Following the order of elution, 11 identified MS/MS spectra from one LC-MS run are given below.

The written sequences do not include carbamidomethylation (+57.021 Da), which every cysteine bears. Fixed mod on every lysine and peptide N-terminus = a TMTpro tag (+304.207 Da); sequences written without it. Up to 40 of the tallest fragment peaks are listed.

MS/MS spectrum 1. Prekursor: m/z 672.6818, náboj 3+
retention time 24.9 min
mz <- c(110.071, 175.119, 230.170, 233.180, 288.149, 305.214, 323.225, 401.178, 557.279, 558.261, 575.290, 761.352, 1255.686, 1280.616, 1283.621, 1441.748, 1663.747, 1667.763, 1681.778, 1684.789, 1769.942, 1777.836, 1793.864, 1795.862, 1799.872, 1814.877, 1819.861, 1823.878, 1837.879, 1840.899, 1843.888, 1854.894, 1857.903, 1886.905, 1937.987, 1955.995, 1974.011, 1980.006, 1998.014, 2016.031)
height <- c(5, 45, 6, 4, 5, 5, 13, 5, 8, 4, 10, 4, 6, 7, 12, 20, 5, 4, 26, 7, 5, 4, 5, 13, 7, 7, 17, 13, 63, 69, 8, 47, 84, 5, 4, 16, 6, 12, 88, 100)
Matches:
  EKEMEADERDR (strong, 90%)
Precursor mass error: -0.2 ppm
Interpreted peaks: {"175.119": "y1", "575.290": "y4", "288.149": "y4++", "761.352": "y6", "1255.686": "b5", "1441.748": "b7", "557.279": "y4-H2O", "558.261": "y4-NH3", "2016.031": "precursor", "305.214": "whole tag"}

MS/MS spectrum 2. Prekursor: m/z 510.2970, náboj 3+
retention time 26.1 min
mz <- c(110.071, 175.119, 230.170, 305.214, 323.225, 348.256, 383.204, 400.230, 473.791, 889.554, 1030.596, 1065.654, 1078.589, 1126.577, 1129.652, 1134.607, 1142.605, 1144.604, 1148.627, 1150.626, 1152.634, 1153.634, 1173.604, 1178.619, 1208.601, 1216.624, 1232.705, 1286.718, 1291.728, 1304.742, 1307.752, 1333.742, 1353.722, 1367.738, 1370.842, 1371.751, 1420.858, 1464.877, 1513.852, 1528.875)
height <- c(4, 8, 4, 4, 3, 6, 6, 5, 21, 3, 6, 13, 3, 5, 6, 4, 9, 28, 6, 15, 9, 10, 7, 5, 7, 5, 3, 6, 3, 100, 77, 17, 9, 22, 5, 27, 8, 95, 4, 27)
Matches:
  STM(+15.99)GKPQR (strong, 90%)
Precursor mass error: +0.2 ppm
Interpreted peaks: {"175.119": "y1", "400.230": "y3", "889.554": "y5", "1129.652": "b5", "383.204": "y3-NH3", "1065.654": "b5-CH4SO", "1528.875": "precursor", "305.214": "whole tag"}

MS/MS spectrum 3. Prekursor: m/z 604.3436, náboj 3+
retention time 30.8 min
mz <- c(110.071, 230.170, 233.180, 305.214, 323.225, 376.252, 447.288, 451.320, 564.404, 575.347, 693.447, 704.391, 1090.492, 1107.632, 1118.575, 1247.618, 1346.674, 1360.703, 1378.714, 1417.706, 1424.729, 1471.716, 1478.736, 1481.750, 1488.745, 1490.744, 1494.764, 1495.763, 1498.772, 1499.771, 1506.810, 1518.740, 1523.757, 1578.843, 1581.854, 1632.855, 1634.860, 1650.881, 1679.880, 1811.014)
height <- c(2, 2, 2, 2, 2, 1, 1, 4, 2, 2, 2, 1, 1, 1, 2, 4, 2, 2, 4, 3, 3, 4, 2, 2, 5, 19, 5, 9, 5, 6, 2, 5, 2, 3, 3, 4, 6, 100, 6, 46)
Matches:
  AAQEREEELK (strong, 90%)
Precursor mass error: +0.4 ppm
Interpreted peaks: {"451.320": "y1", "564.404": "y2", "693.447": "y3", "1107.632": "y6", "376.252": "b1", "447.288": "b2", "575.347": "b3", "704.391": "b4", "1118.575": "b7", "1247.618": "b8", "1360.703": "b9", "1811.014": "precursor", "305.214": "whole tag"}

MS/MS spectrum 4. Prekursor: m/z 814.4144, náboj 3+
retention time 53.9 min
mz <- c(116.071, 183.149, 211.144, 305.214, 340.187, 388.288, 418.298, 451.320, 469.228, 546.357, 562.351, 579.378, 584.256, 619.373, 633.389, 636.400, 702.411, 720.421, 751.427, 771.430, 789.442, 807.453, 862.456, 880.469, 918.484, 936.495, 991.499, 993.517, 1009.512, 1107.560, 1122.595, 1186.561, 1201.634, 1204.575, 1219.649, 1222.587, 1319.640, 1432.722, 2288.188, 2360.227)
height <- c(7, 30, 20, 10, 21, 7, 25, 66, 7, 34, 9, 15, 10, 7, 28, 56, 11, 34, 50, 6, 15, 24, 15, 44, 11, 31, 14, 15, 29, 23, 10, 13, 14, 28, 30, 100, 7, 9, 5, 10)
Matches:
  LQSSSEGNDPLEEDGQK (very strong, 99%)
Precursor mass error: -0.0 ppm; Protein's organism: Rattus norvegicus
Interpreted peaks: {"451.320": "y1", "579.378": "y2", "636.400": "y3", "751.427": "y4", "880.469": "y5", "1009.512": "y6", "1122.595": "y7", "1219.649": "y8", "418.298": "b1", "546.357": "b2", "633.389": "b3", "720.421": "b4", "807.453": "b5", "936.495": "b6", "993.517": "b7", "1107.560": "b8", "1222.587": "b9", "1319.640": "b10", "1432.722": "b11", "562.351": "y2-NH3", "619.373": "y3-NH3", "862.456": "y5-H2O", "991.499": "y6-H2O", "1201.634": "y8-H2O", "702.411": "b4-H2O", "789.442": "b5-H2O", "918.484": "b6-H2O", "1204.575": "b9-H2O", "183.149": "int(PL-CO)", "211.144": "int(PL)", "340.187": "int(PLE)", "469.228": "int(PLEE)", "584.256": "int(PLEED)", "305.214": "whole tag"}

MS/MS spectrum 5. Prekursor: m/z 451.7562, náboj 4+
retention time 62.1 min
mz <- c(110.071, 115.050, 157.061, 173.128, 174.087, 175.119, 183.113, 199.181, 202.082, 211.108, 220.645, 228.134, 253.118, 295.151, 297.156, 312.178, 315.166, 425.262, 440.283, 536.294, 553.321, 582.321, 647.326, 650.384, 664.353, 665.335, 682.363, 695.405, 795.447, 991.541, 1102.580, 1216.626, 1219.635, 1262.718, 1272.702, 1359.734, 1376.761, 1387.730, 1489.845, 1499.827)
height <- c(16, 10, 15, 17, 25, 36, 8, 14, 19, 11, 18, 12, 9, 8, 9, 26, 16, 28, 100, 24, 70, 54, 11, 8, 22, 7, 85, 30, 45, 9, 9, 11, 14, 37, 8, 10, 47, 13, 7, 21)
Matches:
  NSLINYLEQIHR (very strong, 99%)
Precursor mass error: -0.4 ppm; Protein's organism: Rattus norvegicus
Interpreted peaks: {"175.119": "y1", "312.178": "y2", "425.262": "y3", "553.321": "y4", "682.363": "y5", "795.447": "y6", "295.151": "y2-NH3", "536.294": "y4-NH3", "664.353": "y5-H2O", "665.335": "y5-NH3", "110.071": "imm H"}

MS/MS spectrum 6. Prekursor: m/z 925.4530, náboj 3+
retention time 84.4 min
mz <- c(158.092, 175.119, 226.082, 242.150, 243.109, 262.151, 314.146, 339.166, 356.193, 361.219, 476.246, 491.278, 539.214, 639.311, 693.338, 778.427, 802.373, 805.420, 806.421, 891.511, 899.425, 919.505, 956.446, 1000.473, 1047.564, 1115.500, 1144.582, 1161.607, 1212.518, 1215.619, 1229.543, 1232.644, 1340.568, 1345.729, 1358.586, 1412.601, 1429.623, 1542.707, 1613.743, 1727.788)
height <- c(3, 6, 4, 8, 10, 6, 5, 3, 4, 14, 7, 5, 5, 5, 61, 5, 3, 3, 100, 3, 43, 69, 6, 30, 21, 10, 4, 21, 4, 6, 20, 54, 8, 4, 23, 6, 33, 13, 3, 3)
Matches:
  ADSDILQNALAENDTPYYDVSR (very strong, 99%)
Precursor mass error: +0.2 ppm; Protein's organism: Rattus norvegicus
Interpreted peaks: {"175.119": "y1", "262.151": "y2", "361.219": "y3", "476.246": "y4", "639.311": "y5", "802.373": "y6", "899.425": "y7", "1000.473": "y8", "1115.500": "y9", "1229.543": "y10", "1358.586": "y11", "1429.623": "y12", "1542.707": "y13", "1613.743": "y14", "1727.788": "y15", "491.278": "b2", "693.338": "b4", "806.421": "b5", "919.505": "b6", "1047.564": "b7", "1161.607": "b8", "1232.644": "b9", "1345.729": "b10", "158.092": "y1-NH3", "1212.518": "y10-NH3", "1340.568": "y11-H2O", "1412.601": "y12-NH3", "1144.582": "b8-NH3", "1215.619": "b9-NH3", "778.427": "a5", "891.511": "a6", "242.150": "int(LQ)", "243.109": "int(QN)", "314.146": "int(QNA)", "356.193": "int(LQN)", "539.214": "int(PYYD)"}

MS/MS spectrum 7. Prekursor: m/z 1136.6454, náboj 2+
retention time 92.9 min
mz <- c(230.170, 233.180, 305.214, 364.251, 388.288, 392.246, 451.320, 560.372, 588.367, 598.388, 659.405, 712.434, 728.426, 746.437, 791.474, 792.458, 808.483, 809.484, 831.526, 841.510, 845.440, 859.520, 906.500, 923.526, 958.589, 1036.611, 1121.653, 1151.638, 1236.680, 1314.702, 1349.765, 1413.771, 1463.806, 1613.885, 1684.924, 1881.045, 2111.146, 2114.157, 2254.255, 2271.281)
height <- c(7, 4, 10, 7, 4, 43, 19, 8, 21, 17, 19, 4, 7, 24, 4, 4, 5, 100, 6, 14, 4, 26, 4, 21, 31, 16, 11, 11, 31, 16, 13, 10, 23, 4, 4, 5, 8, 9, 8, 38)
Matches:
  SPVASIVYDLNPNFK (very strong, 99%)
Precursor mass error: +0.1 ppm
Interpreted peaks: {"451.320": "y1", "598.388": "y2", "712.434": "y3", "809.484": "y4", "923.526": "y5", "1036.611": "y6", "1151.638": "y7", "1314.702": "y8", "1413.771": "y9", "1613.885": "y11", "1684.924": "y12", "1881.045": "y14", "392.246": "b1", "588.367": "b3", "659.405": "b4", "746.437": "b5", "859.520": "b6", "958.589": "b7", "1121.653": "b8", "1236.680": "b9", "1349.765": "b10", "1463.806": "b11", "791.474": "y4-H2O", "792.458": "y4-NH3", "906.500": "y5-NH3", "728.426": "b5-H2O", "841.510": "b6-H2O", "364.251": "a1", "560.372": "a3", "831.526": "a6", "305.214": "whole tag"}

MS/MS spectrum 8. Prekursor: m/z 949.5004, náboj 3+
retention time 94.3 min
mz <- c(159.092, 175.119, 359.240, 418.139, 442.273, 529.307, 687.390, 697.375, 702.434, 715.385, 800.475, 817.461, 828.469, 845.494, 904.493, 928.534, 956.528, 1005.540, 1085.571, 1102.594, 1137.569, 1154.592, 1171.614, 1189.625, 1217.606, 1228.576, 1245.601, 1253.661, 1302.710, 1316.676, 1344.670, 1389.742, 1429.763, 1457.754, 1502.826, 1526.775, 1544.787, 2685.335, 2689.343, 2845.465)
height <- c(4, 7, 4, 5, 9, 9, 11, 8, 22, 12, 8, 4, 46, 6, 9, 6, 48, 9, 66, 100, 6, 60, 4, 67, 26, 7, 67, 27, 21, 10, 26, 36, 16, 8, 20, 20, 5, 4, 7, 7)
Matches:
  HSWLQECVLSLSPTSDLMVIAR (very strong, 99%)
Precursor mass error: +0.1 ppm
Interpreted peaks: {"175.119": "y1", "359.240": "y3", "702.434": "y6", "817.461": "y7", "904.493": "y8", "1005.540": "y9", "1102.594": "y10", "1189.625": "y11", "1302.710": "y12", "1389.742": "y13", "1502.826": "y14", "442.273": "b1", "529.307": "b2", "715.385": "b3", "828.469": "b4", "956.528": "b5", "1085.571": "b6", "1245.601": "b7", "1344.670": "b8", "1457.754": "b9", "1544.787": "b10", "1171.614": "y11-H2O", "697.375": "b3-H2O", "1228.576": "b7-NH3", "1526.775": "b10-H2O", "687.390": "a3", "800.475": "a4", "928.534": "a5", "1217.606": "a7", "1316.676": "a8", "1429.763": "a9", "418.139": "int(QEC)", "159.092": "imm W"}

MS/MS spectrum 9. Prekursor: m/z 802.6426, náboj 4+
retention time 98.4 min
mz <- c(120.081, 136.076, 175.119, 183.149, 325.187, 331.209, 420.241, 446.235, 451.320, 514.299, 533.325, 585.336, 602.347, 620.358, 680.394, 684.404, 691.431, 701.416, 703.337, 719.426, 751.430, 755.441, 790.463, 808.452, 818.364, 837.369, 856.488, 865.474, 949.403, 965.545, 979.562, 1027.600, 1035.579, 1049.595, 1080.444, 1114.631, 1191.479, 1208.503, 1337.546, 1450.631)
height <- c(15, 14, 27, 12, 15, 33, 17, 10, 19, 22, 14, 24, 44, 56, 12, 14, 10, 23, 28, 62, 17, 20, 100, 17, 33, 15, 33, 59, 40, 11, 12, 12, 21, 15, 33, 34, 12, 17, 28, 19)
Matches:
  DISVAPLNADDQTLLEQMMDQEDGVR (very strong, 99%)
Precursor mass error: +0.5 ppm; Protein's organism: Rattus norvegicus
Interpreted peaks: {"175.119": "y1", "331.209": "y3", "446.235": "y4", "703.337": "y6", "818.364": "y7", "949.403": "y8", "1080.444": "y9", "1208.503": "y10", "1337.546": "y11", "1450.631": "y12", "420.241": "b1", "533.325": "b2", "620.358": "b3", "719.426": "b4", "790.463": "b5", "1191.479": "y10-NH3", "602.347": "b3-H2O", "701.416": "b4-H2O", "691.431": "a4", "325.187": "int(PLN)"}

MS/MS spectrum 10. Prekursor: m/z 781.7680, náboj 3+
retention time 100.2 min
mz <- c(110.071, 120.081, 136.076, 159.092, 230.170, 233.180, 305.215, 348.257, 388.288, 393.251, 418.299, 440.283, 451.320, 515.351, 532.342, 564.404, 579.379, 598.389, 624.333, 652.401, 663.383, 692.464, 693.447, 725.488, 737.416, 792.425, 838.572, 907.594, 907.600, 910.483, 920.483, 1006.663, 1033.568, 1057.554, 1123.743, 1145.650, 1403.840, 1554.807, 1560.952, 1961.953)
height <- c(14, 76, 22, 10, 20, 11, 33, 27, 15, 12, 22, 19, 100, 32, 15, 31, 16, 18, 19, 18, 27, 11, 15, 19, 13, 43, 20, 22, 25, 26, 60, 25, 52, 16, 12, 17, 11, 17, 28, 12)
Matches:
  LNMEQLLQSASMELK (very strong, 99%)
Precursor mass error: -0.6 ppm; Protein's organism: Rattus norvegicus
Interpreted peaks: {"451.320": "y1", "564.404": "y2", "693.447": "y3", "418.299": "b1", "532.342": "b2", "663.383": "b3", "792.425": "b4", "920.483": "b5", "1033.568": "b6", "305.215": "whole tag"}

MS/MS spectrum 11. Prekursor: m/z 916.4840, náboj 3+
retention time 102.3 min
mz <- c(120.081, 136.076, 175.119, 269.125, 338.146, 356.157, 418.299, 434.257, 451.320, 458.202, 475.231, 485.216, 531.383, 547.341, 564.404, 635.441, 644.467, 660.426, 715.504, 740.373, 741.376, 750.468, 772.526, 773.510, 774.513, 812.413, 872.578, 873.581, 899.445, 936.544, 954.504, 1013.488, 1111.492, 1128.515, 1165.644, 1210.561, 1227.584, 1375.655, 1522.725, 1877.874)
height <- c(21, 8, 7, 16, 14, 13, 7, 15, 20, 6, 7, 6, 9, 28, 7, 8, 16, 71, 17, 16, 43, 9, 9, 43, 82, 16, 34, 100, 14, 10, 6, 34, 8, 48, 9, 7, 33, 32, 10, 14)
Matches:
  EILLVPGNSFFVDNSAPSSFFR (strong, 90%)
Precursor mass error: +0.4 ppm; Protein's organism: Rattus norvegicus
Interpreted peaks: {"175.119": "y1", "740.373": "y6", "434.257": "b1", "547.341": "b2", "660.426": "b3", "773.510": "b4", "872.578": "b5", "269.125": "int(PGN)", "356.157": "int(PGNS)", "120.081": "imm F"}

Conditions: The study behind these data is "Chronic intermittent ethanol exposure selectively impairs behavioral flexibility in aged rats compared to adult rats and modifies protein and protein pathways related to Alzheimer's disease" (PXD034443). The sample analysed here came from Rattus norvegicus. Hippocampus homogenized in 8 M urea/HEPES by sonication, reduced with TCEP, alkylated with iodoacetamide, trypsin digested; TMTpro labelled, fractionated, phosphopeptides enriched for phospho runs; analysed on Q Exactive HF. Recorded for this sample: material: hippocampus; time: aged (70 weeks old at start); tmt mix: ethanol gavage and water gavage rats; fraction: 13. Protease for the digest: trypsin. Instrument of acquisition: Q Exactive HF.